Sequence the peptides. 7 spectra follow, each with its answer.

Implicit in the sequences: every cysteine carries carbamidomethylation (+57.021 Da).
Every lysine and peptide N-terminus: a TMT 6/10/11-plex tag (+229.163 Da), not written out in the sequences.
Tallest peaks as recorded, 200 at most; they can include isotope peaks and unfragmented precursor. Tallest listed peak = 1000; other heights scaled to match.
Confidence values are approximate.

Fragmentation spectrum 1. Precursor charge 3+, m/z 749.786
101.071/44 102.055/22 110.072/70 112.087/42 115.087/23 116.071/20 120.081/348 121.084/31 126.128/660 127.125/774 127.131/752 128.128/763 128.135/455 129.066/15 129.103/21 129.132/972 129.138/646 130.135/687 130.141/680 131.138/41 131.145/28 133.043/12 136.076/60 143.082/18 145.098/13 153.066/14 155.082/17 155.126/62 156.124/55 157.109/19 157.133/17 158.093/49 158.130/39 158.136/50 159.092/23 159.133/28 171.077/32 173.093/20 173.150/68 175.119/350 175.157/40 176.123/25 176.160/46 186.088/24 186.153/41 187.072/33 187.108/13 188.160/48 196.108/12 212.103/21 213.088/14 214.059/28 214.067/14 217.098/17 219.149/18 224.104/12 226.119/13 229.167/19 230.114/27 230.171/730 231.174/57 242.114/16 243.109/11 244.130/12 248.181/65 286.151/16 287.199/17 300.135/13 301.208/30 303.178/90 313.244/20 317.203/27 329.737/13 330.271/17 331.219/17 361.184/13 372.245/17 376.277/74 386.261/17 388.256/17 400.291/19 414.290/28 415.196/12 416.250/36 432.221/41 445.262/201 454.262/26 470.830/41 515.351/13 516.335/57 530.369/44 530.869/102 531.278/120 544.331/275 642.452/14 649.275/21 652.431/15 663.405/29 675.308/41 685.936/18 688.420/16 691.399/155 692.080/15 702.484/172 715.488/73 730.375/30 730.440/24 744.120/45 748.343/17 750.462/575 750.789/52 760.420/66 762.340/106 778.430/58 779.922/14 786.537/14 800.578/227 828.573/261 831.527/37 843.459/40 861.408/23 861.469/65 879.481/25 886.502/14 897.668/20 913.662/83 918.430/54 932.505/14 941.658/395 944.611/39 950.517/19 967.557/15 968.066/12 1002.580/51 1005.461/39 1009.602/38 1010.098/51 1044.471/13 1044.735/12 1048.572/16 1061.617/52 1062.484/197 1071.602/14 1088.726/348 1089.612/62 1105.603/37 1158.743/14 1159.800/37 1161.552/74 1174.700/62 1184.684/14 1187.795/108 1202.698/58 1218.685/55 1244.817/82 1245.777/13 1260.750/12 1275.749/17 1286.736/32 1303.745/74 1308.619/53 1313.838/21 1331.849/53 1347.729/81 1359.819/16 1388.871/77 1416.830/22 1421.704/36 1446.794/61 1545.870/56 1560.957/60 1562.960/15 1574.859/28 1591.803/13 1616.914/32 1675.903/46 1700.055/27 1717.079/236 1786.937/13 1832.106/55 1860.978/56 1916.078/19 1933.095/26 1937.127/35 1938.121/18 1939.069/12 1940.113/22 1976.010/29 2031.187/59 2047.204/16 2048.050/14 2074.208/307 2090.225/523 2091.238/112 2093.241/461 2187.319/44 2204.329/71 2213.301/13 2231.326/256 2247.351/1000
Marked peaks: 102.055 [immonium E], 112.087 [immonium R-NH3], 126.128 [reporter ion], 127.125 [reporter ion], 127.131 [reporter ion], 128.128 [reporter ion], 128.135 [reporter ion], 129.132 [reporter ion], 129.138 [reporter ion], 130.135 [reporter ion], 130.141 [reporter ion], 131.138 [reporter ion], 131.145 [reporter ion], 157.109 [y1-H2O], 158.093 [y1-NH3], 159.092 [immonium W], 175.119 [y1], 176.123 [y1 iso1], 230.171 [whole tag], 231.174 [whole tag iso1], 388.256 [a1], 416.250 [b1], 515.351 [y2-NH3], 531.278 [b2], 702.484 [y4], 744.120 [prec-NH3 3+], 831.527 [y5], 944.611 [y6], 1002.580 [b4], 1061.617 [a5], 1071.602 [b5-H2O], 1089.612 [b5], 1158.743 [y8], 1174.700 [a6], 1184.684 [b6-H2O], 1202.698 [b6], 1245.777 [y9], 1275.749 [a7], 1303.745 [b7], 1359.819 [y10], 1416.830 [b8], 1545.870 [b9], 1616.914 [b10], 1700.055 [y11-NH3], 1717.079 [y11], 1832.106 [y12], 2247.351 [prec]
Best match: WDKNSLTLEAVKR
Estimated confidence: probable
Runners-up: none in contention
Backbone bonds with an ion: 11 of 12
Protein match: Phosphopentomutase (PGM2, Q96G03)
Protein positions: 25-37
Neutral mass: 2246.336 Da

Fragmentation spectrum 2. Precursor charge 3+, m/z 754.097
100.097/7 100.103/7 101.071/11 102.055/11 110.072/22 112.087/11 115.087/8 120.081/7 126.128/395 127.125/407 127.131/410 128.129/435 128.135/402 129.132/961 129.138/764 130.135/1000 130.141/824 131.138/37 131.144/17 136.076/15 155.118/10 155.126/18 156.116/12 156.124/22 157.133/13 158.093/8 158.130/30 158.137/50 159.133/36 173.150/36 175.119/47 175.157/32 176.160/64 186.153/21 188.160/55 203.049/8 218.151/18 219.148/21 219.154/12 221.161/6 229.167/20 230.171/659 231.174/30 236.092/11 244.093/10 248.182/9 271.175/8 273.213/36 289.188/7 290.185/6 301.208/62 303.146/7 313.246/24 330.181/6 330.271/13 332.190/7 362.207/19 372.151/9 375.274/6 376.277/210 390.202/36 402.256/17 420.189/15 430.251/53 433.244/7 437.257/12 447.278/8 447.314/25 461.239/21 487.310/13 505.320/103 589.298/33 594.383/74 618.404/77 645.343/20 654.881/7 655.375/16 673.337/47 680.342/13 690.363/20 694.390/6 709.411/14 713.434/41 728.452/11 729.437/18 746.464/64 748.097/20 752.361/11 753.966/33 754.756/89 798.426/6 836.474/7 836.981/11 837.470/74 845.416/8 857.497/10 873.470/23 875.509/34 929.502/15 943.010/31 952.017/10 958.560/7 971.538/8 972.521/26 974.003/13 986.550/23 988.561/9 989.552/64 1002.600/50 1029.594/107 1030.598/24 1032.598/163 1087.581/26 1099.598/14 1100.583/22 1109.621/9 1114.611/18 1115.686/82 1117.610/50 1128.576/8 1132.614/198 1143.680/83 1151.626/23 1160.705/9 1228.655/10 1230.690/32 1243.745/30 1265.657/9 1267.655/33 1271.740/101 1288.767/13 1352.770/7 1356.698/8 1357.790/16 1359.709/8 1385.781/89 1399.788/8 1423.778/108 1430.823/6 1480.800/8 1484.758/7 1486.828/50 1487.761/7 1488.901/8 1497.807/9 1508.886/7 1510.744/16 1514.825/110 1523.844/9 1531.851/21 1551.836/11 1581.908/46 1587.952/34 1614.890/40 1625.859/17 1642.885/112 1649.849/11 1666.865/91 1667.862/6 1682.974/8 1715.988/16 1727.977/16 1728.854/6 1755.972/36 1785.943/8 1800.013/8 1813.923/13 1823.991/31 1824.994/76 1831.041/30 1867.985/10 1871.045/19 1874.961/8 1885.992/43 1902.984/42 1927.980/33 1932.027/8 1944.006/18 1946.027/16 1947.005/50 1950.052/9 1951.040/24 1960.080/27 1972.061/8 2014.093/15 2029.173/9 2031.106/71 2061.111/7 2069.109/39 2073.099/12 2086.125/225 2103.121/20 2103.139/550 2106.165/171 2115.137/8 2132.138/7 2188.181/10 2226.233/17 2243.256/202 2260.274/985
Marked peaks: 101.071 [immonium Q], 102.055 [immonium E], 126.128 [reporter ion], 127.125 [reporter ion], 127.131 [reporter ion], 128.129 [reporter ion], 128.135 [reporter ion], 129.132 [reporter ion], 129.138 [reporter ion], 130.135 [reporter ion], 130.141 [reporter ion], 131.138 [reporter ion], 131.144 [reporter ion], 230.171 [whole tag], 231.174 [whole tag iso1], 273.213 [a1], 301.208 [b1], 372.151 [internal QNE], 376.277 [y1], 402.256 [a2], 430.251 [b2], 487.310 [y2-H2O], 505.320 [y2], 618.404 [y3], 645.343 [a4], 673.337 [b4], 728.452 [y4-H2O], 729.437 [y4-NH3], 746.464 [y4], 748.097 [prec-H2O 3+], 857.497 [y5-H2O], 875.509 [y5], 943.010 [b12 2+], 971.538 [y6-H2O], 972.521 [y6-NH3], 989.552 [y6], 1099.598 [y7-H2O], 1100.583 [y7-NH3], 1115.686 [a6], 1117.610 [y7], 1143.680 [b6], 1230.690 [y8], 1243.745 [a7], 1271.740 [b7], 1357.790 [a8], 1385.781 [b8], 1486.828 [a9], 1497.807 [b9-NH3], 1514.825 [b9], 1587.952 [y9], 1614.890 [a10], 1625.859 [b10-NH3], 1642.885 [b10], 1727.977 [a11], 1755.972 [b11], 1831.041 [y11], 1867.985 [b12-NH3], 1960.080 [y12], 2260.274 [prec]
Best match: AENEKIQNEQLEK
Estimated confidence: confident
Runners-up: none in contention
Backbone bonds with an ion: 11 of 12
Protein match: Nucleoprotein TPR (TPR, P12270)
Protein positions: 687-699
Neutral mass: 2259.269 Da

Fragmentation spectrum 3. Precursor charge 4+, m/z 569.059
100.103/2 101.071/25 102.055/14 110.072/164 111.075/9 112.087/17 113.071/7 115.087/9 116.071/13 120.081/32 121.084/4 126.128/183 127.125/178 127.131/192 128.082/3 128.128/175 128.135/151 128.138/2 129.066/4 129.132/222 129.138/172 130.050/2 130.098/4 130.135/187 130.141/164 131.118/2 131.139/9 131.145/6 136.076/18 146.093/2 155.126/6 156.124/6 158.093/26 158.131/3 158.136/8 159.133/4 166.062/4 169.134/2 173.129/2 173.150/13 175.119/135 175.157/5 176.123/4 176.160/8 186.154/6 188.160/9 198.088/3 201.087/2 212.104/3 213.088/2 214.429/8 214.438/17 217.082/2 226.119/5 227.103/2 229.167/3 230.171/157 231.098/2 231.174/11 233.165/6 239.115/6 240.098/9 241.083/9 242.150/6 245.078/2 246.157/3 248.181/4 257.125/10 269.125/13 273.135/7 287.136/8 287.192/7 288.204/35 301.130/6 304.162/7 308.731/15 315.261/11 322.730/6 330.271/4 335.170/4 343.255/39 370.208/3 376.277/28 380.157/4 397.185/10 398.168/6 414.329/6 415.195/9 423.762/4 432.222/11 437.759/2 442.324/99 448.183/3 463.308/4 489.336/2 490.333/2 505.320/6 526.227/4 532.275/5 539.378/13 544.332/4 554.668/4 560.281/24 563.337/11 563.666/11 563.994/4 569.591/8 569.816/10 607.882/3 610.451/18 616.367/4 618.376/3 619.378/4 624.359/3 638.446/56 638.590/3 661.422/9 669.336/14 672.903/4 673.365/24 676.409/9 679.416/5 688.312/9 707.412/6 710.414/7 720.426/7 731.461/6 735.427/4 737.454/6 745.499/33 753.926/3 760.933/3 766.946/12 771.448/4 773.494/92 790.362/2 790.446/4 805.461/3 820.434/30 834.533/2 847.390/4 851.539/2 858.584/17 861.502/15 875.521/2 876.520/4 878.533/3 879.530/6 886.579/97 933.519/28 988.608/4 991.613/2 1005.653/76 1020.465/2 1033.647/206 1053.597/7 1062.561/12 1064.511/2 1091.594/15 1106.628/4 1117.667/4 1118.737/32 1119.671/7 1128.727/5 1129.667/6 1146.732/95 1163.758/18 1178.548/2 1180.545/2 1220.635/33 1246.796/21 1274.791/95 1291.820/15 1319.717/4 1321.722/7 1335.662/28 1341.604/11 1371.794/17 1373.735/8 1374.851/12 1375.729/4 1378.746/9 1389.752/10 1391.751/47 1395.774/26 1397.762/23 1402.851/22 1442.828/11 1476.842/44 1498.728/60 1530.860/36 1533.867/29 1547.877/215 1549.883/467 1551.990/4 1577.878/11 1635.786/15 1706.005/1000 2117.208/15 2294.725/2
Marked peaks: 102.055 [immonium E], 110.072 [immonium H], 111.075 [immonium H iso1], 112.087 [immonium R-NH3], 126.128 [reporter ion], 127.125 [reporter ion], 127.131 [reporter ion], 128.128 [reporter ion], 128.135 [reporter ion], 128.138 [reporter ion], 129.132 [reporter ion], 129.138 [reporter ion], 130.135 [reporter ion], 130.141 [reporter ion], 131.139 [reporter ion], 131.145 [reporter ion], 136.076 [immonium Y], 230.171 [whole tag], 231.174 [whole tag iso1], 315.261 [a1], 343.255 [b1], 376.277 [y1], 414.329 [a2], 442.324 [b2], 505.320 [y2], 539.378 [b3], 610.451 [a4], 638.446 [b4], 661.422 [y3], 861.502 [y5], 1053.597 [b7], 1091.594 [y7], 1220.635 [y8], 1335.662 [y9], 1498.728 [y10], 1635.786 [y11]
Best match: LVPVHYDETEAEREK
Estimated confidence: probable
Runners-up: none in contention
Backbone bonds with an ion: 12 of 14
Protein match: Neuroguidin (NGDN, Q8NEJ9)
Protein positions: 176-190
Neutral mass: 2272.207 Da

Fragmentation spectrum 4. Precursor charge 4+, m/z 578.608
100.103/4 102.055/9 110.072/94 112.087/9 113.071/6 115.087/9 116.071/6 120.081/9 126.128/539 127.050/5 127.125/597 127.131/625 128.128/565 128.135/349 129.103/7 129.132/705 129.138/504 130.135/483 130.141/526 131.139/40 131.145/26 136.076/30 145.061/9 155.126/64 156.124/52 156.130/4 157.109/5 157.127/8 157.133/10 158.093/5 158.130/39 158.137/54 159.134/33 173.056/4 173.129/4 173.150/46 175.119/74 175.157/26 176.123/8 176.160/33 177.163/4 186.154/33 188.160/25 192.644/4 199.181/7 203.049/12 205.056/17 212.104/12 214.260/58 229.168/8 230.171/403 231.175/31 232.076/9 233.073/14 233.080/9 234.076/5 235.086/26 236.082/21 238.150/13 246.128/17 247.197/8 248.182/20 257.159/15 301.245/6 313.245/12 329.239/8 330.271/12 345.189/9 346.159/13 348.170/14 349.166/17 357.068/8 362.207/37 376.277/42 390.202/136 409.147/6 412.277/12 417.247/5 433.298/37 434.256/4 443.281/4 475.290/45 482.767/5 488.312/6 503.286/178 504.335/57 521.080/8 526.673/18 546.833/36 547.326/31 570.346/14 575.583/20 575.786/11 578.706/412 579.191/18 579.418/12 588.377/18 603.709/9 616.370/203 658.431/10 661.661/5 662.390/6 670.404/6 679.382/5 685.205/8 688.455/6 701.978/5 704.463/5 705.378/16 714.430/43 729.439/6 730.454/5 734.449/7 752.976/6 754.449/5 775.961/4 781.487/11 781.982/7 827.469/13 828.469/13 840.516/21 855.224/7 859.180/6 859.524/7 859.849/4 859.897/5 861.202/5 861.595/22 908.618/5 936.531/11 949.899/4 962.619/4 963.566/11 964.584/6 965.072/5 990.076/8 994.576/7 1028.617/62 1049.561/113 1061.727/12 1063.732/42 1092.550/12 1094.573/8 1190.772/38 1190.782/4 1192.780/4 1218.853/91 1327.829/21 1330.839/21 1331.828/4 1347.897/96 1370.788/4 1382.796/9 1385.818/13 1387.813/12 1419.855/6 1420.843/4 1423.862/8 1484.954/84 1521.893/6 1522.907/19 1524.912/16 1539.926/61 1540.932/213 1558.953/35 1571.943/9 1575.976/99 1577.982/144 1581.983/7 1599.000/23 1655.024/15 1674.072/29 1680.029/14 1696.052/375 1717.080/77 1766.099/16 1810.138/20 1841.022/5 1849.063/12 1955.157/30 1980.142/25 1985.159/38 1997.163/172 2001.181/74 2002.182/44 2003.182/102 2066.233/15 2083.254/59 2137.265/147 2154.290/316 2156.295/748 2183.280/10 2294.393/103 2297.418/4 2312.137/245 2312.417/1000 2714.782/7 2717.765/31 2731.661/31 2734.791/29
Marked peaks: 102.055 [immonium E], 110.072 [immonium H], 126.128 [reporter ion], 127.125 [reporter ion], 127.131 [reporter ion], 128.128 [reporter ion], 128.135 [reporter ion], 129.132 [reporter ion], 129.138 [reporter ion], 130.135 [reporter ion], 130.141 [reporter ion], 131.139 [reporter ion], 131.145 [reporter ion], 230.171 [whole tag], 231.175 [whole tag iso1], 362.207 [a1], 376.277 [y1], 390.202 [b1], 433.298 [y2], 475.290 [a2], 482.767 [b6 2+], 503.286 [b2], 504.335 [y3], 588.377 [a3], 616.370 [b3], 827.469 [b5], 828.469 [b5 iso1], 861.595 [y4], 1218.853 [y5], 1347.897 [y6], 1484.954 [y7], 1581.983 [y8-NH3], 1599.000 [y8], 1696.052 [y9]
Best match: CIIPNHEKKAGK
Estimated confidence: confident
Runners-up: none in contention
Backbone bonds with an ion: 11 of 11
Protein match: Myosin-9 (MYH9, P35579)
Protein positions: 671-682
Neutral mass: 2310.403 Da

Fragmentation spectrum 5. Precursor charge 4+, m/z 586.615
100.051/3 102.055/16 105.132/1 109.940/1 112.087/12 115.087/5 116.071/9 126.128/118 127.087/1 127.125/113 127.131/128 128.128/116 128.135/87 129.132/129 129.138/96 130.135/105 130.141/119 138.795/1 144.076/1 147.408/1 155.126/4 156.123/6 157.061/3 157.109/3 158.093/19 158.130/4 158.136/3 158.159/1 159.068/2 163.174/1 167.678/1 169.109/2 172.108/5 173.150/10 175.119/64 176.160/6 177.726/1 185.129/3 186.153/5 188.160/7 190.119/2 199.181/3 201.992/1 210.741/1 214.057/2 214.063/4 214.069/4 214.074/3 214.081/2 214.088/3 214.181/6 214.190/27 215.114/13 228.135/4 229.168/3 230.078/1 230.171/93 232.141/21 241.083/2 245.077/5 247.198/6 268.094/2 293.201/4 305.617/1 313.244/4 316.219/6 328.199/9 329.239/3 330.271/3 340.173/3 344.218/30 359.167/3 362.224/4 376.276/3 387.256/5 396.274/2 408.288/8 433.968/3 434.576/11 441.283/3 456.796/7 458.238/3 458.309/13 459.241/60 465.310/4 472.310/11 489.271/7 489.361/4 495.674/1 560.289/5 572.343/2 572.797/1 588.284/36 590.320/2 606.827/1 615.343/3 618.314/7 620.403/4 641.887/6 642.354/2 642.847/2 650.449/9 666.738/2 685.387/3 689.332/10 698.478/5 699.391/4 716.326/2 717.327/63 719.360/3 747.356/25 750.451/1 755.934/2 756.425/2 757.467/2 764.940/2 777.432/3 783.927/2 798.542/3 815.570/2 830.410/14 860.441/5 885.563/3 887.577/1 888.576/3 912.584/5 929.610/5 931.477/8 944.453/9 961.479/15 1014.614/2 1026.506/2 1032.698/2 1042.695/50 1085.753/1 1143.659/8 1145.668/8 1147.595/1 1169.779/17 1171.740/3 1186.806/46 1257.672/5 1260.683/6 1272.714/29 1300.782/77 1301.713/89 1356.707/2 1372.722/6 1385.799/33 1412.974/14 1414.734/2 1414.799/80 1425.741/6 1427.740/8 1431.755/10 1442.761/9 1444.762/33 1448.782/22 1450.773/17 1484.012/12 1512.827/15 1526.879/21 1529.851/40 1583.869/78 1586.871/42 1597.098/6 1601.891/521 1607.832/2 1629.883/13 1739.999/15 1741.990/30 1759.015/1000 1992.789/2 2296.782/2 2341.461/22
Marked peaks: 102.055 [immonium E], 112.087 [immonium R-NH3], 126.128 [reporter ion], 127.125 [reporter ion], 127.131 [reporter ion], 128.128 [reporter ion], 128.135 [reporter ion], 129.132 [reporter ion], 129.138 [reporter ion], 130.135 [reporter ion], 130.141 [reporter ion], 157.109 [y1-H2O], 158.093 [y1-NH3], 175.119 [y1], 230.171 [whole tag], 329.239 [b1], 396.274 [y6 3+], 433.968 [y7 3+], 489.271 [b2], 590.320 [a3], 618.314 [b3], 650.449 [y7 2+], 698.478 [y8-NH3 2+], 719.360 [a4], 747.356 [b4], 860.441 [b5], 931.477 [b6], 1169.779 [y6-NH3], 1186.806 [y6], 1412.974 [y8], 1484.012 [y9], 1597.098 [y10]
Best match: VCEEIAIIPSKKLR
Estimated confidence: probable
Runners-up: none in contention
Backbone bonds with an ion: 9 of 13
Protein match: Small ribosomal subunit protein eS17 (RPS17, P08708)
Protein positions: 34-47
Neutral mass: 2342.431 Da

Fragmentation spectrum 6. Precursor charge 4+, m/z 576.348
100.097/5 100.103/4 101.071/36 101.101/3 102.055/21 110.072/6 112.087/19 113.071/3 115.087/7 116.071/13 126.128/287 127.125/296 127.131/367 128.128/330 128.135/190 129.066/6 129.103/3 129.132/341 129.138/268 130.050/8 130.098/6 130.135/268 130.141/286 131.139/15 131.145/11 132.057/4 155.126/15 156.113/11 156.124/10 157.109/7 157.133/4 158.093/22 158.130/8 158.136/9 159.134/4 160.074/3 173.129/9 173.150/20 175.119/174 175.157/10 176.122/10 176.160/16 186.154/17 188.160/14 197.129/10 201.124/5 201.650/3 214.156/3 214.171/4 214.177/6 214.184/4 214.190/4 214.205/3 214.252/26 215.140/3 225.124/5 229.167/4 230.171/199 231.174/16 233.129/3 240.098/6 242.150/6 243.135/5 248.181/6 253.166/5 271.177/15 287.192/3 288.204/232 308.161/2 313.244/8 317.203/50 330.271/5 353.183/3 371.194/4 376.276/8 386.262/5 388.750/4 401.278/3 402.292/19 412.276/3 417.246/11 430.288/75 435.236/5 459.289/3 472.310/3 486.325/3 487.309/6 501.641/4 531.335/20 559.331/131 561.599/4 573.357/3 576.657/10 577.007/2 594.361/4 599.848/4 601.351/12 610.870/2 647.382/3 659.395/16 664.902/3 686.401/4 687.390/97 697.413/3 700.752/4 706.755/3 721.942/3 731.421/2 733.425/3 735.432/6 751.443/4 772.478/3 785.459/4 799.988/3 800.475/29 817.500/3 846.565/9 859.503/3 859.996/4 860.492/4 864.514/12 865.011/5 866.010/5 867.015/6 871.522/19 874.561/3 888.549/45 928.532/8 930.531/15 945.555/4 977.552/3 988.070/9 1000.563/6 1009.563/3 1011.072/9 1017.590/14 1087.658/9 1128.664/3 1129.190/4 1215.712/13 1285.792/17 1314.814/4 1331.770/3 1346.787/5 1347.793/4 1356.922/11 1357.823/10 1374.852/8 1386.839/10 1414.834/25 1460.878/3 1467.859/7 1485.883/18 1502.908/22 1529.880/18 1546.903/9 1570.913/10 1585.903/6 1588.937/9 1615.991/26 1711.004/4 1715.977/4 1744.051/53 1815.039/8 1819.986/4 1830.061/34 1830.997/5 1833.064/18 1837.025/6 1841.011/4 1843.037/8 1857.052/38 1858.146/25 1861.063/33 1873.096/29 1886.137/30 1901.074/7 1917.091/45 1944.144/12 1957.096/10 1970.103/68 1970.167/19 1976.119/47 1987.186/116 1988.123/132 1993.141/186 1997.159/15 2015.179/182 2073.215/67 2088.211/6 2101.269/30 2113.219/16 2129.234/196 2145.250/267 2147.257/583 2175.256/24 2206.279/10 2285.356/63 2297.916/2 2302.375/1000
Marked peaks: 101.071 [immonium Q], 102.055 [immonium E], 112.087 [immonium R-NH3], 126.128 [reporter ion], 127.125 [reporter ion], 127.131 [reporter ion], 128.128 [reporter ion], 128.135 [reporter ion], 129.132 [reporter ion], 129.138 [reporter ion], 130.135 [reporter ion], 130.141 [reporter ion], 131.139 [reporter ion], 131.145 [reporter ion], 157.109 [y1-H2O], 158.093 [y1-NH3], 175.119 [y1], 176.122 [y1 iso1], 230.171 [whole tag], 231.174 [whole tag iso1], 271.177 [y2-NH3], 288.204 [y2], 317.203 [b1], 353.183 [internal LEQ-H2O], 371.194 [internal LEQ], 402.292 [a2], 412.276 [b2-H2O], 417.246 [y3], 430.288 [b2], 501.641 [y8 3+], 531.335 [a3], 559.331 [b3], 601.351 [internal KEN], 659.395 [a4], 687.390 [b4], 772.478 [a5], 799.988 [y9-NH3 2+], 800.475 [b5], 871.522 [y5-NH3], 888.549 [y5], 928.532 [b6], 1000.563 [y6-NH3], 1017.590 [y6], 1285.792 [b7], 1357.823 [y7-NH3], 1374.852 [y7], 1386.839 [a8], 1414.834 [b8], 1485.883 [y8-NH3], 1502.908 [y8], 1615.991 [y9], 1744.051 [y10], 1858.146 [a10], 1873.096 [y11], 1886.137 [b10], 1987.186 [a11], 1997.159 [b11-H2O], 2015.179 [b11], 2302.375 [prec]
Best match: SLEQLQKENKELR
Estimated confidence: confident
Runners-up: none in contention
Backbone bonds with an ion: 11 of 12
Protein match: Nuclear mitotic apparatus protein 1 (NUMA1, Q14980)
Protein positions: 1637-1649
Neutral mass: 2301.363 Da

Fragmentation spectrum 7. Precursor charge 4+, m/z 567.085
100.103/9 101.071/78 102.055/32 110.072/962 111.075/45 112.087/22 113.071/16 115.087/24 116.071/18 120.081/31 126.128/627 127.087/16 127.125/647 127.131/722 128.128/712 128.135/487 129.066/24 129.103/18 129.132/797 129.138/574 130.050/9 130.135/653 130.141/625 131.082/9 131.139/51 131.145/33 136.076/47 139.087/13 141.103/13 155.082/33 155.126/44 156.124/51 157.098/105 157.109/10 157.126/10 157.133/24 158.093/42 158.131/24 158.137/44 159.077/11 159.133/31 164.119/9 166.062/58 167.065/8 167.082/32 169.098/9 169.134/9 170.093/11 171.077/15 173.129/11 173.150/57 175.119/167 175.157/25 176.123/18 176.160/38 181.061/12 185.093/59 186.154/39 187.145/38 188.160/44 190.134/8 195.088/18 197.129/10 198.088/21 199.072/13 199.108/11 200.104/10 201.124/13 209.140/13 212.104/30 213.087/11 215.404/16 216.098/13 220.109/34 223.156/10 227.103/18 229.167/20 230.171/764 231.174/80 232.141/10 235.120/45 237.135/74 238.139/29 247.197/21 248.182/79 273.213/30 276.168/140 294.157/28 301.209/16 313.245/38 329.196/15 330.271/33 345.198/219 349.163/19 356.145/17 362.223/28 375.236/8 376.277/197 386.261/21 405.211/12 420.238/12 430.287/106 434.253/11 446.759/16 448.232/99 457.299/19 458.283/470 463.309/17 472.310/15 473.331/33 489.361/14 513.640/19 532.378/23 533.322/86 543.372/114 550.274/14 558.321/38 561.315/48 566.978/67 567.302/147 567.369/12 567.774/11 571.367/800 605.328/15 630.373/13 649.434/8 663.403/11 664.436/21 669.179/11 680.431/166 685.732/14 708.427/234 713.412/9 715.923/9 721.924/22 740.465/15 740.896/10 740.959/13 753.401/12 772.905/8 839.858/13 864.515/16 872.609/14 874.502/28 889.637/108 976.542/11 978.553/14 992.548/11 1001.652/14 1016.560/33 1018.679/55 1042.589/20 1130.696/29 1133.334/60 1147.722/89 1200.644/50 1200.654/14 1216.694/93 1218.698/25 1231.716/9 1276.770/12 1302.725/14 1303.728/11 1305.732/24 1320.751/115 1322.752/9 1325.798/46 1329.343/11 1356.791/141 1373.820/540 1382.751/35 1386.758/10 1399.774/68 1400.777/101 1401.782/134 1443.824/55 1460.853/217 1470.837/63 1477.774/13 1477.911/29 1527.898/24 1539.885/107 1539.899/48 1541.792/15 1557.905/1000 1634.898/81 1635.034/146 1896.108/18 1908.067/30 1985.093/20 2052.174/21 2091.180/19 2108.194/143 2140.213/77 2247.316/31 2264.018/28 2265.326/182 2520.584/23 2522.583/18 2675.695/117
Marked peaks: 102.055 [immonium E], 110.072 [immonium H], 111.075 [immonium H iso1], 112.087 [immonium R-NH3], 126.128 [reporter ion], 127.125 [reporter ion], 127.131 [reporter ion], 128.128 [reporter ion], 128.135 [reporter ion], 129.132 [reporter ion], 129.138 [reporter ion], 130.135 [reporter ion], 130.141 [reporter ion], 131.139 [reporter ion], 131.145 [reporter ion], 157.098 [internal PS-CO], 167.082 [internal PS-H2O], 185.093 [internal PS], 199.108 [internal PE-CO], 227.103 [internal PE], 230.171 [whole tag], 231.174 [whole tag iso1], 235.120 [internal HP], 345.198 [b1], 356.145 [internal PEE], 376.277 [y1], 430.287 [a2], 446.759 [b6 2+], 458.283 [b2], 532.378 [y2], 543.372 [a3], 571.367 [b3], 630.373 [y6-NH3 2+], 680.431 [a4], 708.427 [b4], 721.924 [y8-H2O 2+], 872.609 [y3-NH3], 874.502 [b6-H2O], 889.637 [y3], 1001.652 [y4-NH3], 1018.679 [y4], 1130.696 [y5-NH3], 1147.722 [y5], 1276.770 [y6], 1356.791 [y7-NH3], 1373.820 [y7], 1443.824 [y8-NH3], 1460.853 [y8], 1539.885 [y9-H2O], 1557.905 [y9], 2265.326 [prec]
Best match: DLLHPSPEEEKRK
Estimated confidence: confident
Runners-up: none in contention
Backbone bonds with an ion: 12 of 12
Protein match: Small ribosomal subunit protein eS27 (RPS27, P42677)
Protein positions: 6-18
Neutral mass: 2264.311 Da

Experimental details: The sample material stems from Homo sapiens. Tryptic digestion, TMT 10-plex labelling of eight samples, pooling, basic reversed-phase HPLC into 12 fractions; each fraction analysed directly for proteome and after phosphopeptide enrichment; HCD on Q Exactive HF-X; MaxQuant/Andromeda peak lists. Digestion of the proteins employed trypsin. MS used: Q Exactive HF-X. Where isotope peaks gave a fragment's charge, it was converted to its singly charged m/z.